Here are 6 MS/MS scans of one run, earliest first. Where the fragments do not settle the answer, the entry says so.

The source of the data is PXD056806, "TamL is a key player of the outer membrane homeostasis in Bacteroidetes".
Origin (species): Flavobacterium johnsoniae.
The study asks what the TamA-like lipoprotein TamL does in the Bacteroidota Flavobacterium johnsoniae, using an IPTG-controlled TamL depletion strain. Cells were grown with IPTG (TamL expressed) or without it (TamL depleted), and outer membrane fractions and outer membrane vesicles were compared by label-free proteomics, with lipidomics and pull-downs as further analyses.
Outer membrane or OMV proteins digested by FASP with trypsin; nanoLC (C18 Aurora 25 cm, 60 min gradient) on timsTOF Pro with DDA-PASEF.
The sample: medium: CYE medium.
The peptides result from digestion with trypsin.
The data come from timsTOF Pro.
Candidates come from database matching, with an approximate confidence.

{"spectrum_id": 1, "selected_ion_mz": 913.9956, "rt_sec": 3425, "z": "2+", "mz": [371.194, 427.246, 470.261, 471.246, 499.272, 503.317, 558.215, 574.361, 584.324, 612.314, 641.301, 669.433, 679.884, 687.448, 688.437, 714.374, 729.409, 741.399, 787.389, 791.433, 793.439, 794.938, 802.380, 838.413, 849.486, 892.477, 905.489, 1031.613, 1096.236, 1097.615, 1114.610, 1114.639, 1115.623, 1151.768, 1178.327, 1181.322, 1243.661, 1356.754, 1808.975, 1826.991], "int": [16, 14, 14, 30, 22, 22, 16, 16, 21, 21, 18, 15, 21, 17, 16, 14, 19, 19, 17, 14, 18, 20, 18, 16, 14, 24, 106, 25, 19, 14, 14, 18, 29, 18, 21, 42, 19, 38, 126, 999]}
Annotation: b4 at 471.25, y4 at 503.32, y5 at 574.36, b5 at 584.32, y6-H2O at 669.43, y6 at 687.45, y15 2+ at 849.49, precursor-NH3 2+ at 905.49, y10-NH3 at 1097.62, y10 at 1114.61, y11 at 1243.66, y12 at 1356.75, precursor at 1826.99
Peptide call: EIQ(+0.98)VIENNQALADKLK (low)

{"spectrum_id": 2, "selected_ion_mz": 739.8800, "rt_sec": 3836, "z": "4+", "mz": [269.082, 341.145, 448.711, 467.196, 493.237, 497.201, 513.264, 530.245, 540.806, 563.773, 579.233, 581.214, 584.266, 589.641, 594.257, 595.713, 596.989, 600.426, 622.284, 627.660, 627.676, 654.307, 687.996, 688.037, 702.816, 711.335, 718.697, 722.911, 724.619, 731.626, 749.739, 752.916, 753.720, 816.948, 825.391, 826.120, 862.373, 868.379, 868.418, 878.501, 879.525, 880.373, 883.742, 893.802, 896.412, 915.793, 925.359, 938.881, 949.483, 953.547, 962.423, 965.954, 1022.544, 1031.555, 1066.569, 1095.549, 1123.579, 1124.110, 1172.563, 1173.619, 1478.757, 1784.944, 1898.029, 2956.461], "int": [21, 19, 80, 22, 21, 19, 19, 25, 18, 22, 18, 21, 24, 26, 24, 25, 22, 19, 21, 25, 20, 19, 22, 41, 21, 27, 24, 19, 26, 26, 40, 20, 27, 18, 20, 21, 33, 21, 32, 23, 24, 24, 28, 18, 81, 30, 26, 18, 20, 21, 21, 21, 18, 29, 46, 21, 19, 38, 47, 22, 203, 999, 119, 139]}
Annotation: int PGEG at 341.15, y9 2+ at 540.81, b6-H2O at 594.26, b7 at 711.34, y12 2+ at 722.91, b16 2+ at 825.39, a9 at 868.42, b9 at 896.41, y18-NH3 2+ at 1022.54, y19 2+ at 1066.57, y20 2+ at 1123.58, b11 at 1172.56, precursor 2+ at 1478.76, y16 at 1784.94, y17 at 1898.03
Peptide call: LTNGN(-17.03)EVNAYIPGEGHNLQEHSIVLVR (very low); alternatively LTN(-17.03)GNEVNAYIPGEGHNLQEHSIVLVR (very low)
Same sequence; the site is what is uncertain.

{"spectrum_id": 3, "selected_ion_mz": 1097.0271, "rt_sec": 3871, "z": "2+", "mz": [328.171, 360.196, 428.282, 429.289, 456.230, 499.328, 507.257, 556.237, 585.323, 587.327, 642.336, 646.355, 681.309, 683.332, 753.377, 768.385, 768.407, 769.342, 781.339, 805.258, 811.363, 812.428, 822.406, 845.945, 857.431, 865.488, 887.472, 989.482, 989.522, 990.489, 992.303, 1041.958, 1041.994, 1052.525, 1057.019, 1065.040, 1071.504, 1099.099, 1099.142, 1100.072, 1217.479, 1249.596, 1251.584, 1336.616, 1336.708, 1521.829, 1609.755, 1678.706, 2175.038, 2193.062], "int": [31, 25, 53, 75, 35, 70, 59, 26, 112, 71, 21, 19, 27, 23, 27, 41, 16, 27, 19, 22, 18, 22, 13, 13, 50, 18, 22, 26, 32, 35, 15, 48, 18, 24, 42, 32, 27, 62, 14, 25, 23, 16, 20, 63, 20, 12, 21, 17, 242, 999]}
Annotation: y4 at 428.28, y5 at 499.33, b6 at 585.32, b8-H2O at 768.39, b9 at 857.43, y8 at 887.47, y20-H2O 2+ at 1052.53, y11 at 1249.60, y12 at 1336.62, precursor at 2193.06
Peptide call: ASDLVVSNASC(+57.02)TTN(+0.98)C(+57.02)LAPLAK (fairly high)
PTMs: carbamidomethylation on C11, deamidation on N14 and carbamidomethylation on C15
Formula: C90H153N25O34S2
Monoisotopic mass: 2192.0453 Da
Precursor mass error: -2.6 ppm

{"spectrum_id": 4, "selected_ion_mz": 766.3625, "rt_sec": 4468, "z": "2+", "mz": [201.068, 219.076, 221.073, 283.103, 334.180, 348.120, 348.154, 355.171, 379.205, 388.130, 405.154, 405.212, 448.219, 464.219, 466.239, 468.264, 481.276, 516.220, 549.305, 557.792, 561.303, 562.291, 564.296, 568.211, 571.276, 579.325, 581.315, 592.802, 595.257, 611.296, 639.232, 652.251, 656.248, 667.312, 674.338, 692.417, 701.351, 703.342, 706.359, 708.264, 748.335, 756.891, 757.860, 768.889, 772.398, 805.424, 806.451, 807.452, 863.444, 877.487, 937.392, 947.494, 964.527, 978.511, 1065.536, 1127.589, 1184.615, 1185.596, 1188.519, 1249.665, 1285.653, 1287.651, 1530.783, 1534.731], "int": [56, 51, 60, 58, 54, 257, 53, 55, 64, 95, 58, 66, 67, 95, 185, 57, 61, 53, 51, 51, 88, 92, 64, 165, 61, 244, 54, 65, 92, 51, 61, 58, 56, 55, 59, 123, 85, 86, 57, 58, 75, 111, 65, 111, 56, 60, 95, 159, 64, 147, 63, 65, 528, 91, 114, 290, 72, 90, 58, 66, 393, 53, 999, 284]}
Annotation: a2 at 219.08, b3 at 348.12, y3 at 379.21, int ISGF at 405.21, y4 at 466.24, y5-H2O at 561.30, y5-NH3 at 562.29, y10 2+ at 564.30, b5 at 568.21, y5 at 579.33, y11 2+ at 592.80, y6 at 692.42, b7-H2O at 708.26, precursor-NH3 2+ at 757.86, y7 at 806.45, y8 at 877.49, y9-NH3 at 947.49, y9 at 964.53, y10 at 1127.59, y11 at 1184.62, y12 at 1285.65
Peptide call: N(+0.98)MTGYSANLISGFR (high)
PTMs: deamidation on N1
Formula: C66H102N18O22S
Monoisotopic mass: 1530.7137 Da
Precursor mass error: -2.1 ppm
Protein: SusC-like TonB-dependent receptor (Fjoh_0403, A5FMY7)
Protein's organism: Flavobacterium johnsoniae

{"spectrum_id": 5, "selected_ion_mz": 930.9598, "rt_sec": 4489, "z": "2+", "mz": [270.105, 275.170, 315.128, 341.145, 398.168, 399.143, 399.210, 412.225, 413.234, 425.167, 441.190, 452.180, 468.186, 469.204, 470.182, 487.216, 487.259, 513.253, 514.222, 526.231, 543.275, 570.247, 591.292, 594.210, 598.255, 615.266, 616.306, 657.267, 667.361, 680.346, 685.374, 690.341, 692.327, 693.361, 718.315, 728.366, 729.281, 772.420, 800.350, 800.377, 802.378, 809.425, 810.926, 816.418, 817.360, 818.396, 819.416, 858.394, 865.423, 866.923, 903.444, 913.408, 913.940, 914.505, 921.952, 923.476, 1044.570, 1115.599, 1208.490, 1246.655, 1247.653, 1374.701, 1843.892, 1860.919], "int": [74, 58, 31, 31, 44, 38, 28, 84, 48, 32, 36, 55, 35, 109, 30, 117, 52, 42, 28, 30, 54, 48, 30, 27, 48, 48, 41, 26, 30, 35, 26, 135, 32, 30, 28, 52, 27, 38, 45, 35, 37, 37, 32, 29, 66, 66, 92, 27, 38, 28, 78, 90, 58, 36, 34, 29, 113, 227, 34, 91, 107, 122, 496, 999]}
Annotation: y3 at 275.17, b3 at 315.13, b4-H2O at 398.17, b4-NH3 at 399.14, y4 at 412.23, b5-H2O at 469.20, b5-NH3 at 470.18, b5 at 487.22, y5 at 543.28, b6-NH3 at 598.26, b6 at 615.27, y6 at 690.34, b7-NH3 at 729.28, y15 2+ at 809.43, b8 at 817.36, y7 at 818.40, y16 2+ at 866.92, b9-NH3 at 913.41, precursor-H2O 2+ at 921.95, y9 at 1044.57, y10 at 1115.60, y11 at 1246.66, y11 isotope at 1247.65, y12 at 1374.70, precursor at 1860.92
Peptide call: QDATAQMALLQFMHAGK (high)
PTMs: none
Formula: C80H129N23O24S2
Monoisotopic mass: 1859.9022 Da
Precursor mass error: +1.5 ppm
Peptide ends: one end was not made by the enzyme

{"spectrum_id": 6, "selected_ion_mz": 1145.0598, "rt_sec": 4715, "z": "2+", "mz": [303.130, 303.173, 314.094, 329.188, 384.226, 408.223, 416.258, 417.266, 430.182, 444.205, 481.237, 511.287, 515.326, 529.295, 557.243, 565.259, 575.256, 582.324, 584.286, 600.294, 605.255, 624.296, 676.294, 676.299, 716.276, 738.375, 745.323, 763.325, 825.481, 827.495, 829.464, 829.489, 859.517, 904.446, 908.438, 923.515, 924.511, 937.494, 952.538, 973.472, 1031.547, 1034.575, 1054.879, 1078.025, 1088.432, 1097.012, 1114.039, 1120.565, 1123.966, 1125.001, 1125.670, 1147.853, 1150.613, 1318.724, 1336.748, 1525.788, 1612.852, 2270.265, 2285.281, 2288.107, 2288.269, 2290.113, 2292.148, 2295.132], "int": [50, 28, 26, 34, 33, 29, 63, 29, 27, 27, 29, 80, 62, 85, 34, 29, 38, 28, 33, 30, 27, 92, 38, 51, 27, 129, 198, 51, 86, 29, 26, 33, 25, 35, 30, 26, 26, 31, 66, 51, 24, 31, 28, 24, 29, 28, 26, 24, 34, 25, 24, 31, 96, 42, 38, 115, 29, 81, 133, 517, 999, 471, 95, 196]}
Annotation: y2 at 303.17, y3 at 416.26, b4 at 444.21, y4 at 515.33, b5-H2O at 557.24, b6 at 676.30, b7-H2O at 745.32, b7 at 763.33, y7 at 829.49, y17 2+ at 973.47, y19-H2O 2+ at 1078.03, y10 at 1150.61, y13 at 1525.79
Peptide call: DQVTMTSPFMSAYSNLVIQR via the M+1 peak (high)
PTMs: none
Formula: C99H158N26O32S2
Monoisotopic mass: 2287.0977 Da
Protein: Malate synthase (Fjoh_1738, A5FJ45)
Protein's organism: Flavobacterium johnsoniae